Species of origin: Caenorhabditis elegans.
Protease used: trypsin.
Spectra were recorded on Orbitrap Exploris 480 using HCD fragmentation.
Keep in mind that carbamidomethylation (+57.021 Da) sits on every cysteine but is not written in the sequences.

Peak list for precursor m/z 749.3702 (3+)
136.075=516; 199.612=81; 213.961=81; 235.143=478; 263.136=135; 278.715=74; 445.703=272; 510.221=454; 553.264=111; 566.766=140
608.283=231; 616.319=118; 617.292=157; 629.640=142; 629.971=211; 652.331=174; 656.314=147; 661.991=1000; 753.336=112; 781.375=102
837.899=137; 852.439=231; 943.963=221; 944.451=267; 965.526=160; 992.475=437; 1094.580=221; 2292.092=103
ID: YVPPNDDTIHELTVVENYK
Posterior probability: 90%
Modified residues: none
Chemical formula: C101H152N24O34
Matched intensity: 64%
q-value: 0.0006
Fragment assignments: 136.075 is imm Y; 235.143 is a2+; 263.136 is b2+; 553.264 is y4+; 616.319 is y10++; 629.640 is y16+++; 629.971 is y16+++ isotope; 652.331 is y5+; 661.991 is y17+++; 852.439 is y7+; 943.963 is y16++; 965.526 is y8+; 992.475 is y17++; 1094.580 is y9+